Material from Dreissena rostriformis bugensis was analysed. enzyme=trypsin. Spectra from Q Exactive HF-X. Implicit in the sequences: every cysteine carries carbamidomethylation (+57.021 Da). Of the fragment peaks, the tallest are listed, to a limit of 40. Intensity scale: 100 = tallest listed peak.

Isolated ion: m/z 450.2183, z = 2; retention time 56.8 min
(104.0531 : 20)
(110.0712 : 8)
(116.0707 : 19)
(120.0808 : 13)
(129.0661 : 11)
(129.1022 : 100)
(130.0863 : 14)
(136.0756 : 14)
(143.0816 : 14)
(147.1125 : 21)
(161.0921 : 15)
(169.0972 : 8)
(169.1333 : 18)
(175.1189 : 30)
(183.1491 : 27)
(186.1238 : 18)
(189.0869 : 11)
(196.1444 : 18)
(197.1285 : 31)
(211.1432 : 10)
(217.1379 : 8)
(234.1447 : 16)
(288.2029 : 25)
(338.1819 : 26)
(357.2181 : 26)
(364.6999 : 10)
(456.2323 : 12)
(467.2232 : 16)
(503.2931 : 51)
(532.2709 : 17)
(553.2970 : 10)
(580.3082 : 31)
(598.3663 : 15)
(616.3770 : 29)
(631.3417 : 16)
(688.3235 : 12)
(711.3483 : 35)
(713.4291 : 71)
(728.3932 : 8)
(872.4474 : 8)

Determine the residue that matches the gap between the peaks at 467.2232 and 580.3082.
With a residue mass of 113.0841, leucine or isoleucine (L/I) matches the gap of 113.0850.

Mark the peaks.
175.1189 [y1 +R], 338.1819 [y2 +Y], 467.2232 [y3 +E], 580.3082 [y4 +L], 711.3483 [y5 +M], 189.0869 [b2 +ST], 161.0921 [a2], 104.0531 [immonium M], 136.0756 [immonium Y]

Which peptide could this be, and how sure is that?
STMLEYR
ID confidence: secure

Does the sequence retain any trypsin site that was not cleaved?
None were missed.

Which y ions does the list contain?
y1, y2, y3, y4 and y5.

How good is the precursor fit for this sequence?
Using the theoretical m/z of 450.2182, one obtains an error of +0.2 ppm.

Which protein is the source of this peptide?
KY-like immunoglobulin-like domain-containing protein (DPMN_098605, A0A9D4LCH7, Dreissena polymorpha), residues 214 to 220.